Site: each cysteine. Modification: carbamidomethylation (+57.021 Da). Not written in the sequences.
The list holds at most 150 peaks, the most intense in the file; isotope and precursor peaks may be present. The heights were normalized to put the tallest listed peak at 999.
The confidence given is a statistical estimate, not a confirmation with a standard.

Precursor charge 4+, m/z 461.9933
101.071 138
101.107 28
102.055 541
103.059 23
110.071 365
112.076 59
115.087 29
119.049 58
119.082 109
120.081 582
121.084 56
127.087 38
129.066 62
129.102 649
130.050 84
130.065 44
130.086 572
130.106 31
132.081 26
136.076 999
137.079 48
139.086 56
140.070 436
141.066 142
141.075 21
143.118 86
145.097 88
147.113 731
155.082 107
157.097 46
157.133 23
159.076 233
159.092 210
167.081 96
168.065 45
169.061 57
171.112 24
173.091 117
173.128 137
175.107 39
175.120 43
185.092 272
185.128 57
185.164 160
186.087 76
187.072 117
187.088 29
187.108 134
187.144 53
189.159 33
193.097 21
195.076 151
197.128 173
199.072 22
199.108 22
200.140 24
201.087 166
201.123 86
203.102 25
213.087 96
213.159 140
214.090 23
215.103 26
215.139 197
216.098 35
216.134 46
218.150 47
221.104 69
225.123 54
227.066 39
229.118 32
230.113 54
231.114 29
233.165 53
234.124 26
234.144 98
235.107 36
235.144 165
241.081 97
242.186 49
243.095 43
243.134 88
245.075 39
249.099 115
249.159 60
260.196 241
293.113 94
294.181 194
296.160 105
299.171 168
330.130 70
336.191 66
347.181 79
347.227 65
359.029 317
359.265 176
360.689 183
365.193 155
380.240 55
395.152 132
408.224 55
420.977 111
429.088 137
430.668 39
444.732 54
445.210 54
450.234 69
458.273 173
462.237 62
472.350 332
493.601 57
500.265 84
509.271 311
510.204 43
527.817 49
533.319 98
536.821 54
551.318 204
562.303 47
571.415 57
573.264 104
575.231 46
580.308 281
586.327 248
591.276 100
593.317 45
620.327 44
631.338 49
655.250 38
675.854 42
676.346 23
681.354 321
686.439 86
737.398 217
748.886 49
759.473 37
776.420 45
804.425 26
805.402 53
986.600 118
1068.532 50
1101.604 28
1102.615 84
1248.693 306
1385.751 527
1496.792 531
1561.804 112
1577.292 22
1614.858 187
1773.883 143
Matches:
- ETTQHFDNLLRTLEK	fairly confident, 85%
- ETTQHFDNLLRTELK	doubtful, 10%
Modified residues: none
Monoisotopic mass: 1843.9428 Da
Error: +0.7 ppm
Intensity explained: 32%
Cleavages seen: 8 of 14
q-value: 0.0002
Neutral mass: 1843.944 Da
Order taken from the database: E1-T2, T3-Q4, N8-L9, R11-E14
What each peak is (first sequence):
- 147.113: y1
- 216.134: y5(3+)
- 759.473: y6
- 380.240: y6(2+)
- 986.600: y8
- 551.318: y9(2+)
- 1248.693: y10
- 1385.751: y11
- 1614.858: y13
- 129.102: y1-H2O
- 130.086: y1-NH3
- 1496.792: y12-NH3
- 213.087: b2-H2O
- 591.276: b10-H2O(2+)
- 102.055: a1
- 203.102: a2
- 101.071: immonium Q
- 101.107: immonium K
- 110.071: immonium H
- 120.081: immonium F
- 103.059: a1 13C
- 121.084: immonium F 13C
- 214.090: b2-H2O 13C

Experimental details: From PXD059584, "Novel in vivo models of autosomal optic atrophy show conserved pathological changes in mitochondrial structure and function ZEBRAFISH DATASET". In terms of species, the sample is from Danio rerio. Conditions of this sample: material: larval heads. The digesting enzyme was trypsin. Instrument = Q Exactive. These are deconvoluted peaks, so an ion of higher charge, the precursor included, can appear at its 1+ m/z.